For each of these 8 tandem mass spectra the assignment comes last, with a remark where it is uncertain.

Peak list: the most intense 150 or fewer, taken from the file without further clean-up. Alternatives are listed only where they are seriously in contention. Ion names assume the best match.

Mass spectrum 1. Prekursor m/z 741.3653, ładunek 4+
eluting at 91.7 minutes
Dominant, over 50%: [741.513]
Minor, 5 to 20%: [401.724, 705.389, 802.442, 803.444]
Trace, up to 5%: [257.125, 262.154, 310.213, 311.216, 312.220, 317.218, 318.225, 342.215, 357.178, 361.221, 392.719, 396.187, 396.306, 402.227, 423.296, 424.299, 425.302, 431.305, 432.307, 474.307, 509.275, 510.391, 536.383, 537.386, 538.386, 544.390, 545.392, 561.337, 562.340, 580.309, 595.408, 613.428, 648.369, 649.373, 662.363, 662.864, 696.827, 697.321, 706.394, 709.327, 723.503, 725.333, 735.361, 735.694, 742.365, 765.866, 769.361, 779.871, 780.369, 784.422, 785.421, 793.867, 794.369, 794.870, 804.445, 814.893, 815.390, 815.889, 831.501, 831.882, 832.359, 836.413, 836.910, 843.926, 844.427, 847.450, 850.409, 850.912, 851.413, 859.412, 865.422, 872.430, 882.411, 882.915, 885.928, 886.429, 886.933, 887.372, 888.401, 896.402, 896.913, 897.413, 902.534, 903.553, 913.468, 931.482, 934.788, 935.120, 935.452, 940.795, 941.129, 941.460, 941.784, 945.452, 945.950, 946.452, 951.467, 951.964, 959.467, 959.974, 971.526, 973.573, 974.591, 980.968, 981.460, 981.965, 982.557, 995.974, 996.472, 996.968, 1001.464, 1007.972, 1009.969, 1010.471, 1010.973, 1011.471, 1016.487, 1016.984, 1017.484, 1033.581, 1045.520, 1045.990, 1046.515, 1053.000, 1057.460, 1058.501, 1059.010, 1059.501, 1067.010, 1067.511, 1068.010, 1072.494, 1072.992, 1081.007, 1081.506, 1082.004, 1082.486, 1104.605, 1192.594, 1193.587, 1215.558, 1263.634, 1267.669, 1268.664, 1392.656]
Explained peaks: nothing assigned
Ranked matches: not identified

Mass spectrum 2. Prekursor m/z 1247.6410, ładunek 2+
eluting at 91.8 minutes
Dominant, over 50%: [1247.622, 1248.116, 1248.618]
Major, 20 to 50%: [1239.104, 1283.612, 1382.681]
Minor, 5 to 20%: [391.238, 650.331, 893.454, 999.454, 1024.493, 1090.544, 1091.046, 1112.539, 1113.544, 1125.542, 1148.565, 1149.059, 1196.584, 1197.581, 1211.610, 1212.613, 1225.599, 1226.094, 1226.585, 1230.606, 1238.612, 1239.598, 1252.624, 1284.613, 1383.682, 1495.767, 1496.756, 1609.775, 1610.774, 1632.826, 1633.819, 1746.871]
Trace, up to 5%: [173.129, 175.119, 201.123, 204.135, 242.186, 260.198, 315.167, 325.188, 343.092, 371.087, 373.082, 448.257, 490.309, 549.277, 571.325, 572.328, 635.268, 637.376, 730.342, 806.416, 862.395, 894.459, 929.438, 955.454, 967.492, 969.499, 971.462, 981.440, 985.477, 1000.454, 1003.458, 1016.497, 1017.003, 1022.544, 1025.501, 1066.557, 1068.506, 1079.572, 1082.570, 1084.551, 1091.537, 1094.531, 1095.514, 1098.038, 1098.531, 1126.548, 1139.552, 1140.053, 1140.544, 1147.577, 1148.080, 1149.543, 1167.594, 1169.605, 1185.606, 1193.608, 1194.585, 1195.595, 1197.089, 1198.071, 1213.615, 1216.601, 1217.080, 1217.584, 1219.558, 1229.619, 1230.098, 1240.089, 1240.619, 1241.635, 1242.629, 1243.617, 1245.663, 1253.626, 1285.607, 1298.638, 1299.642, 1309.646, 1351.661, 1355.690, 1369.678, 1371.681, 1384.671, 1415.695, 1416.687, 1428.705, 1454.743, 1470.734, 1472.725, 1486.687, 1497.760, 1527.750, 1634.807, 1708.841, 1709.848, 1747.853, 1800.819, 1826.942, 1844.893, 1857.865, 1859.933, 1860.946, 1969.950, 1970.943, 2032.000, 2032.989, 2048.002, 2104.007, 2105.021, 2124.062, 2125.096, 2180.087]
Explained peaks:
y2: 204.135
y4: 448.257
y11: 1252.624
y12: 1309.646
y13: 1472.725
y14: 1609.775
y15: 1708.841
y18: 1969.950
y18 2+: 985.477
y20: 2180.087
y20 2+: 1090.544
y21 2+: 1147.577
b2: 201.123
b3: 315.167
b10: 1022.544
b11: 1185.606
b12: 1242.629
b13: 1371.681
b14: 1470.734
b11-H2O: 1167.594
b12-NH3: 1225.599
a2: 173.129
p-H2O 2+: 1238.612
p-NH3 2+: 1239.104
p 2+: 1247.622
int(INP): 325.188
int(PLGGFV): 571.325
int(PLGGFV) isotope: 572.328
y20 2+ isotope: 1091.046
y21 2+ isotope: 1148.080
p-NH3 2+ isotope: 1239.598
p-NH3 2+ 2nd isotope: 1240.089
p 2+ isotope: 1248.116
p 2+ 2nd isotope: 1248.618
y11 isotope: 1253.626
y14 isotope: 1610.774
y15 isotope: 1709.848
y18 isotope: 1970.943
Ranked matches:
  SINPLGGFVHYGEVTNDFVMLKG (90%)

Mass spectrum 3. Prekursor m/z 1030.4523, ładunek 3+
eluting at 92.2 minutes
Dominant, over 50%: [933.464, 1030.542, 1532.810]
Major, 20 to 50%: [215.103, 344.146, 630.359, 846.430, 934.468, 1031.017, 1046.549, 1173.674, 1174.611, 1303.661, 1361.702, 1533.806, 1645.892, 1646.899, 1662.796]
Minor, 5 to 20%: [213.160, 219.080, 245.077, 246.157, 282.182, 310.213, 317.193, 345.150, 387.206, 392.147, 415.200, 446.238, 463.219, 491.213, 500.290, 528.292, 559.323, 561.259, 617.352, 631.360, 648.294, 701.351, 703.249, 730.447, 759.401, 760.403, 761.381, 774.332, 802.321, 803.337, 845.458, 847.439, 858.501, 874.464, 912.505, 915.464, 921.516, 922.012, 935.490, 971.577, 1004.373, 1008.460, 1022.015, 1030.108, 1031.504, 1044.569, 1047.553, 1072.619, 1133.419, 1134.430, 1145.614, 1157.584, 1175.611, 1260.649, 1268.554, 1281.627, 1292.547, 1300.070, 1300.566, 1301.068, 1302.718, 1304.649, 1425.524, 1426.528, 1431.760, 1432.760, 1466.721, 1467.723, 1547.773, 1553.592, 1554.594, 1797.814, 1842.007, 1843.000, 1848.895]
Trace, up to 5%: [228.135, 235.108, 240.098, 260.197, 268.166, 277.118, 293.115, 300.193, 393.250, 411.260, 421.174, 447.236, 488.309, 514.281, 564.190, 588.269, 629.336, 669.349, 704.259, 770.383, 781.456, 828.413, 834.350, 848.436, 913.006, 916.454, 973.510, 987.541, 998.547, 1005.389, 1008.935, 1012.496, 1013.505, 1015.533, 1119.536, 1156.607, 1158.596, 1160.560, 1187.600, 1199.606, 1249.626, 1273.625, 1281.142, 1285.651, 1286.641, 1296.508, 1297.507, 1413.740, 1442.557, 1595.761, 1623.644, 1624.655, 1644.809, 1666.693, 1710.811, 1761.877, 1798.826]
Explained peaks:
y2: 246.157
y3: 317.193
y4: 446.238
y5: 559.323
y6: 630.359
y7: 759.401
y8: 846.430
y9: 933.464
y10: 1046.549
y11: 1174.611
y12: 1303.661
y13: 1466.721
y14: 1595.761
y16: 1797.814
y23 2+: 1300.070
b2: 215.103
b3: 344.146
b4: 491.213
b5: 588.269
b6: 701.351
b11: 1292.547
b14: 1623.644
y8-H2O: 828.413
y9-H2O: 915.464
y11-H2O: 1156.607
y11-NH3: 1157.584
y12-H2O: 1285.651
a4: 463.219
int(DE): 245.077
int(EF): 277.118
int(EY): 293.115
int(DEF): 392.147
int(YEQ): 421.174
b3 isotope: 345.150
y6 isotope: 631.360
y7 isotope: 760.403
y8 isotope: 847.439
y8 2nd isotope: 848.436
y9 isotope: 934.468
y10 isotope: 1047.553
y11-NH3 isotope: 1158.596
y11 isotope: 1175.611
y23 2+ isotope: 1300.566
y23 2+ 2nd isotope: 1301.068
y13 isotope: 1467.723
b14 isotope: 1624.655
y16 isotope: 1798.826
Ranked matches:
  VDEFPLC(triox)GHM(ox)VSDEYEQLSSEALEAAR (80%)

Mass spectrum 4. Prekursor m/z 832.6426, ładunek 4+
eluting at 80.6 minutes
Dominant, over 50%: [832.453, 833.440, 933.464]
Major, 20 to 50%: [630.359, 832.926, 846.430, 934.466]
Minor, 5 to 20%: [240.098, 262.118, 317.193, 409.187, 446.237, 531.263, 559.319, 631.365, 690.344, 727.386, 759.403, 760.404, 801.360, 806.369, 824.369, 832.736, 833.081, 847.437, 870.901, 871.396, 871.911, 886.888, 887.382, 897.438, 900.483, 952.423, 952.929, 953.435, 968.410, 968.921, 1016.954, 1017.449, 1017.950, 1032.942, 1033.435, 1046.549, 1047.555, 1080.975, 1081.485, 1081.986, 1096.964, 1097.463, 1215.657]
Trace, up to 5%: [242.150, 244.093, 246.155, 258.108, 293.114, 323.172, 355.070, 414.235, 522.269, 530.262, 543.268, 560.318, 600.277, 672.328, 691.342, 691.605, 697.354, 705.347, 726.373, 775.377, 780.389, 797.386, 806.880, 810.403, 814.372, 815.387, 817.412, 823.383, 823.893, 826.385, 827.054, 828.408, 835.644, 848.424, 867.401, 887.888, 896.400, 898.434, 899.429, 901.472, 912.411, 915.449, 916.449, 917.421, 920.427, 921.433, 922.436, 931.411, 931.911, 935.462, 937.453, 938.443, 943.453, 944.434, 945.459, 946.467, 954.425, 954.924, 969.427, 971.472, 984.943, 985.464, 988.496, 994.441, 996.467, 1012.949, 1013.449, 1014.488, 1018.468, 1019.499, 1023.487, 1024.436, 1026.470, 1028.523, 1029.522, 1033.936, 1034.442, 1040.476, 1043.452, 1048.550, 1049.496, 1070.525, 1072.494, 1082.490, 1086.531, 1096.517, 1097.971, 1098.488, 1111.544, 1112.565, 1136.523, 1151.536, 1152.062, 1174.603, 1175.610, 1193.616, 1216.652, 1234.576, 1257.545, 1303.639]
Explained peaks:
y2: 246.155
y3: 317.193
y4: 446.237
y5: 559.319
y6: 630.359
y7: 759.403
y8: 846.430
y9: 933.464
y10: 1046.549
y11: 1174.603
y12: 1303.639
y27 3+: 1043.452
b4: 414.235
b5: 543.268
b6: 690.344
b8: 900.483
b16 2+: 931.411
b17 2+: 1012.949
y8-H2O: 828.408
y9-H2O: 915.449
y10-H2O: 1028.523
y18-H2O 2+: 1013.449
b6-H2O: 672.328
int(EQ-H2O): 240.098
int(QL): 242.150
int(EQ): 258.108
int(EY): 293.114
y5 isotope: 560.318
y6 isotope: 631.365
b6 isotope: 691.342
y7 isotope: 760.404
y8 isotope: 847.437
y9-H2O isotope: 916.449
b16 2+ isotope: 931.911
y9 isotope: 934.466
y9 2nd isotope: 935.462
y10-H2O isotope: 1029.522
y10 isotope: 1047.555
y10 2nd isotope: 1048.550
y11 isotope: 1175.610
Ranked matches:
  AKVDEFPLC(pam)GH(ox)M(ox)VSDEYEQLSSEALEAAR (65%)

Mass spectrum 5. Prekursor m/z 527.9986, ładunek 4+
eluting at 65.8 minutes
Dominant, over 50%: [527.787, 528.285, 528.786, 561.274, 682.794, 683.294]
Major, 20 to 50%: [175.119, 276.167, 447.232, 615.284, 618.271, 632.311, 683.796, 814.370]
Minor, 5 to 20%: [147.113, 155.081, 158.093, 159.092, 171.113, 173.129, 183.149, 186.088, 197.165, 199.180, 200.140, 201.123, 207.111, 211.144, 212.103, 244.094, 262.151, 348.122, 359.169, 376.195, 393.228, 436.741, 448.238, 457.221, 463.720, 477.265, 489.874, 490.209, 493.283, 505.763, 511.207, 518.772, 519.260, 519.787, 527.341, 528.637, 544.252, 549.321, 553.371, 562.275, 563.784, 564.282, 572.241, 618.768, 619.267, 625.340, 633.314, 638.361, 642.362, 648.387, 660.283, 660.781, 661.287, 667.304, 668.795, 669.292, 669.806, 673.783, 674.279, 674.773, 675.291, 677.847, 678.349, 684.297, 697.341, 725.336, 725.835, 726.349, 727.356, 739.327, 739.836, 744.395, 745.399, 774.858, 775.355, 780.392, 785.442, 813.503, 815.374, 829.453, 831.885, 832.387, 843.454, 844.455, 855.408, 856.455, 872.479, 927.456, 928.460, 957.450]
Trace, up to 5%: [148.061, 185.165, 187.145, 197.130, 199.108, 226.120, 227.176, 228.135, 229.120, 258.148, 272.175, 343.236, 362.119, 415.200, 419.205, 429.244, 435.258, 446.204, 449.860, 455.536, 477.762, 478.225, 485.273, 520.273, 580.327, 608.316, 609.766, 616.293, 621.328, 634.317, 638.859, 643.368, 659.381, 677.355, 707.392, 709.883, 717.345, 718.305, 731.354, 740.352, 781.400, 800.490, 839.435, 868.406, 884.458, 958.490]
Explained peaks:
y1: 175.119
y2: 262.151
y3: 376.195
y4: 447.232
y5: 561.274
y6: 632.311
y7: 745.399
b5: 642.362
b10 2+: 618.271
b11 2+: 682.794
b13 2+: 774.858
y1-NH3: 158.093
y3-NH3: 359.169
y5-NH3: 544.252
y6-NH3: 615.284
b2-NH3: 211.144
b5-NH3: 625.340
b11-H2O 2+: 673.783
b11-NH3 2+: 674.279
int(AN): 186.088
int(LD-CO): 201.123
int(PN): 212.103
int(LD): 229.120
int(NE): 244.094
int(WLD): 415.200
Imm-W: 159.092
y4 isotope: 448.238
y5 isotope: 562.275
b10 2+ isotope: 618.768
b10 2+ 2nd isotope: 619.267
y6 isotope: 633.314
y6 2nd isotope: 634.317
b5 isotope: 643.368
b11 2+ isotope: 683.294
b11 2+ 2nd isotope: 683.796
b11 2+ 3rd isotope: 684.297
b13 2+ isotope: 775.355
Ranked matches:
  KVWLDPNETNEIANANSR and a calcium ion in place of two protons (+37.947 Da), position not fixed by the fragments (90%)

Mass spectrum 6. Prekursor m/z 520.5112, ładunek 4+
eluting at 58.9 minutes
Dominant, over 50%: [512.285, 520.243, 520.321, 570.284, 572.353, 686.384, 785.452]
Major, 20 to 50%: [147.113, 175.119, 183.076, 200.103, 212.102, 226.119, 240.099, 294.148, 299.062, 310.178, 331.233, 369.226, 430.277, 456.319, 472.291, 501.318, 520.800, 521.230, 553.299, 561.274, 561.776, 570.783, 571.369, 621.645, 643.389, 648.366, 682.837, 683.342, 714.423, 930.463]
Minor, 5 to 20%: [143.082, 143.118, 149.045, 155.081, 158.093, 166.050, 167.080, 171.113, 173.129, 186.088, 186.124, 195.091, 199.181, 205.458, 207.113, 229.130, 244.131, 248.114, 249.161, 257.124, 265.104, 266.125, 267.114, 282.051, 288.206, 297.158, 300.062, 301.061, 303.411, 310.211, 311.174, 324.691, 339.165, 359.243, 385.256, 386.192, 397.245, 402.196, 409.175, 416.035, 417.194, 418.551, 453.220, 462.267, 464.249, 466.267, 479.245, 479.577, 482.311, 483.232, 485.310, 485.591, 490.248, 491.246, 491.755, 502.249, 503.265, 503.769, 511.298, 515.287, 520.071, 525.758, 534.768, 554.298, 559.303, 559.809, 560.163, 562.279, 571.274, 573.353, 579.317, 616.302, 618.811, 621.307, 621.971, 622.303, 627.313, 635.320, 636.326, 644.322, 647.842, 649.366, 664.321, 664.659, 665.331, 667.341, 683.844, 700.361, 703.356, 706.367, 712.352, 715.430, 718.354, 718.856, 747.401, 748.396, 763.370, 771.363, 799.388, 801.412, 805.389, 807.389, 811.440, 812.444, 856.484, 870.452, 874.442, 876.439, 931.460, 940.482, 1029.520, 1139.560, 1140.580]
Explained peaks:
y1: 147.113
y2: 310.178
y4: 466.267
y5: 553.299
y6: 700.361
y7: 801.412
y8: 930.463
y9: 1029.520
y10 2+: 579.317
y11 2+: 647.842
y12 2+: 712.352
y15 2+: 876.439
y16 2+: 940.482
y16 3+: 627.313
b2: 200.103
b9 2+: 525.758
b14 2+: 807.389
y10-NH3: 1140.580
y12-H2O 2+: 703.356
b2-NH3: 183.076
y5 isotope: 554.298
y8 isotope: 931.460
Ranked matches:
  AQQN(deam)NVEHKVETFSGVYK (55%)
  AQQNN(deam)VEHKVETFSGVYK (35%)
  AQQ(deam)NNVEHKVETFSGVYK (5%)
Same sequence; the site is what is uncertain.

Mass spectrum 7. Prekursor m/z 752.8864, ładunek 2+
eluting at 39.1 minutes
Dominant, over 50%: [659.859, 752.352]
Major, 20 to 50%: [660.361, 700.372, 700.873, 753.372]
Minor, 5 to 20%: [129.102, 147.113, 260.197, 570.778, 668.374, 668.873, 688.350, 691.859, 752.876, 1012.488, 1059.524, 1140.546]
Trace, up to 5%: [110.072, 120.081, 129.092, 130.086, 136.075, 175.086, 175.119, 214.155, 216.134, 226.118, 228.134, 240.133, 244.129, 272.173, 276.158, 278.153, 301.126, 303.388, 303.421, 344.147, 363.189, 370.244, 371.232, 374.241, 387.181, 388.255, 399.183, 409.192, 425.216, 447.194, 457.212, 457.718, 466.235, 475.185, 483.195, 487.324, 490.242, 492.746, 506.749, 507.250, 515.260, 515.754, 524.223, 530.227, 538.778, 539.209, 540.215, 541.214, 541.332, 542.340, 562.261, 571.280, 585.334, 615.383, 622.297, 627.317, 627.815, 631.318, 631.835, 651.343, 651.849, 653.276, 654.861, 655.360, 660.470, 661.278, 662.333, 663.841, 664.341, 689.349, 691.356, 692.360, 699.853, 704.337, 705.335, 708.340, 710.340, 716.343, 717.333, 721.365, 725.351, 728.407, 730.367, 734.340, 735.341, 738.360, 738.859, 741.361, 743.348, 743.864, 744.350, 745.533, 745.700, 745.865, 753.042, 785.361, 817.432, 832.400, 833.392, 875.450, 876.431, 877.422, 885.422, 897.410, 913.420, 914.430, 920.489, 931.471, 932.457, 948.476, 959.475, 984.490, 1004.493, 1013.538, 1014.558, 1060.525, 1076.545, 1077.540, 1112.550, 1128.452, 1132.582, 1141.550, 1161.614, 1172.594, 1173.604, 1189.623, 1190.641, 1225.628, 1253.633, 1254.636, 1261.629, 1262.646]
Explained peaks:
y1: 147.113
y2: 276.158
y3: 363.189
y6: 662.333
y8: 875.450
y9: 1004.493
y10: 1132.582
y11: 1261.629
y11 2+: 631.318
b2: 244.129
b6: 744.350
b9: 1013.538
y1-H2O: 129.102
y1-NH3: 130.086
b2-H2O: 226.118
a2: 216.134
p-H2O 2+: 743.864
p 2+: 752.876
Ranked matches:
  (cam)-SVEKENVAVESEK (35%)

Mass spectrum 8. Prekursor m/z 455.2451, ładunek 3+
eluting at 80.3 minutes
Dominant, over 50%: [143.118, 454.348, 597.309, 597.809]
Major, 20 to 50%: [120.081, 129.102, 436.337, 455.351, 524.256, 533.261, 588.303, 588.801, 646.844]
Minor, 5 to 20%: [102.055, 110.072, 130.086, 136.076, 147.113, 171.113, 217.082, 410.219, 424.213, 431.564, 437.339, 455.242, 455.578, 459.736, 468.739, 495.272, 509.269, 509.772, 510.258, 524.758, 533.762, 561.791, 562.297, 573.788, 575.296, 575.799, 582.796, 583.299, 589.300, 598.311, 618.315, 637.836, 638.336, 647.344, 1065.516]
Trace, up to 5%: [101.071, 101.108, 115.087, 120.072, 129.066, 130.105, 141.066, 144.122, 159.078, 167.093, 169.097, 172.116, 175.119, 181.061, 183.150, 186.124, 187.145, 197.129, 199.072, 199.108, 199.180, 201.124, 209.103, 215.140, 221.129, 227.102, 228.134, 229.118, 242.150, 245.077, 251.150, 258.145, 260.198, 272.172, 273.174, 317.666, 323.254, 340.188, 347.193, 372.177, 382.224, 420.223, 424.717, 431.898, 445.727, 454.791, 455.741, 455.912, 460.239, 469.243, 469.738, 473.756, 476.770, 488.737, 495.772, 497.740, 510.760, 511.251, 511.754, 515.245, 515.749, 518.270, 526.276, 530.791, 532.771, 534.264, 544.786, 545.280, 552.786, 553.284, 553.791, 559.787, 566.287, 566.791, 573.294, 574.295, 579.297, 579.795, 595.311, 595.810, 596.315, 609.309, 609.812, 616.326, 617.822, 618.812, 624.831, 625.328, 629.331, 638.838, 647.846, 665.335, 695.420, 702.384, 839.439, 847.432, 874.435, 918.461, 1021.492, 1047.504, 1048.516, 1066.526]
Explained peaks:
y1: 147.113
y3: 347.193
y9 2+: 526.276
y10 2+: 561.791
y11 2+: 597.309
y12 2+: 646.844
y12 3+: 431.564
b2: 171.113
b3: 242.150
y1-H2O: 129.102
y1-NH3: 130.086
y2-H2O: 258.145
y10-H2O 2+: 552.786
y11-H2O 2+: 588.303
y12-H2O 2+: 637.836
a2: 143.118
p 3+: 455.242
int(LT-CO): 187.145
int(LT-H2O): 197.129
int(LT): 215.140
Imm-K: 101.108
Imm-E: 102.055
y1-H2O isotope: 130.105
a2 isotope: 144.122
b2 isotope: 172.116
y12 3+ isotope: 431.898
p 3+ isotope: 455.578
p 3+ 2nd isotope: 455.912
y10-H2O 2+ isotope: 553.284
y10-H2O 2+ 2nd isotope: 553.791
y10 2+ isotope: 562.297
y11-H2O 2+ isotope: 588.801
y11-H2O 2+ 2nd isotope: 589.300
y11 2+ isotope: 597.809
y11 2+ 2nd isotope: 598.311
y12-H2O 2+ isotope: 638.336
y12-H2O 2+ 2nd isotope: 638.838
y12 2+ isotope: 647.344
y12 2+ 2nd isotope: 647.846
Ranked matches:
  AVAALLTIPEAEK plus a calcium ion in place of two protons (+37.947 Da), site not determined (90%)

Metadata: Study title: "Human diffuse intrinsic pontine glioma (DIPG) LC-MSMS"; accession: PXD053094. The sample comes from Homo sapiens. Sample details: material: anti-Flag immunoprecipitate from whole-cell lysate; extract: Flag affinity pull-down, SDS-PAGE gel bands. The proteins underwent trypsin digestion. Data were collected with HCD fragmentation on Q Exactive HF.